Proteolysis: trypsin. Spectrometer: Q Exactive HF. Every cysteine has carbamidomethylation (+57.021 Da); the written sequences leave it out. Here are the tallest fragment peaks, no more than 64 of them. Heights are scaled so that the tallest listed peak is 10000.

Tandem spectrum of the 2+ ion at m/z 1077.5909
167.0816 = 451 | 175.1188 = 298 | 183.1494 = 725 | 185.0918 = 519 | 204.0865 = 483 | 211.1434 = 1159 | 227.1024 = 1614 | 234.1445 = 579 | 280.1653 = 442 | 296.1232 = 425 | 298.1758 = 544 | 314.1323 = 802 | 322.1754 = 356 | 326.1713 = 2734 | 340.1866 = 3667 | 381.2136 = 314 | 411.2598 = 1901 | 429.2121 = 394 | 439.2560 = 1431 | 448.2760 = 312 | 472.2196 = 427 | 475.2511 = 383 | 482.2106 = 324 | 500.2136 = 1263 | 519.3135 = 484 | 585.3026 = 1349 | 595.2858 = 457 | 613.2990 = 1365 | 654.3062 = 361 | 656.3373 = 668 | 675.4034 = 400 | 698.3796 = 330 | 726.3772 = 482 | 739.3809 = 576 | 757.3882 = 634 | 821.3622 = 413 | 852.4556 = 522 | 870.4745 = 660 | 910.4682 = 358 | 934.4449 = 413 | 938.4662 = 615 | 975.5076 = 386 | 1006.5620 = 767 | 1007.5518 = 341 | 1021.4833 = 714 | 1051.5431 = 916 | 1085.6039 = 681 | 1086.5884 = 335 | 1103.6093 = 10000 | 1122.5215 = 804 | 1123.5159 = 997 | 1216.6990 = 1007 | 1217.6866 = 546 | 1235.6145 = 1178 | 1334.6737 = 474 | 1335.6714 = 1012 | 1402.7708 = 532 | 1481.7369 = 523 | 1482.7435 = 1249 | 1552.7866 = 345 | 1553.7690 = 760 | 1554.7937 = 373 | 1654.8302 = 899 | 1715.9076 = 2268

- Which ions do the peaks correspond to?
  234.1445: y2 +SK
448.2760: y4 +TI
519.3135: y5 +A
675.4034: y7 +GV
1006.5620: y10 +PFS
1103.6093: y11 +P
1216.6990: y12 +L
1402.7708: y13 +W
1715.9076: y16 +PSE
211.1434: b2 +LP
340.1866: b3 +E
439.2560: b4 +V
938.4662: b8
1051.5431: b9 +L
1085.6039: y11-H2O
1086.5884: y11-NH3
322.1754: b3-H2O
183.1494: a2
411.2598: a4
910.4682: a8
167.0816: internal PS-H2O
185.0918: internal PS
227.1024: internal PE
296.1232: internal PSE-H2O
314.1323: internal PSE
326.1713: internal PEV
429.2121: internal EWL
500.2136: internal PSEW
585.3026: internal PPFSGV
613.2990: internal PSEWL

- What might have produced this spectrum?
  LPEVPSEWLPPFSGVATISK
Estimated confidence: 90%
Other candidates: n/a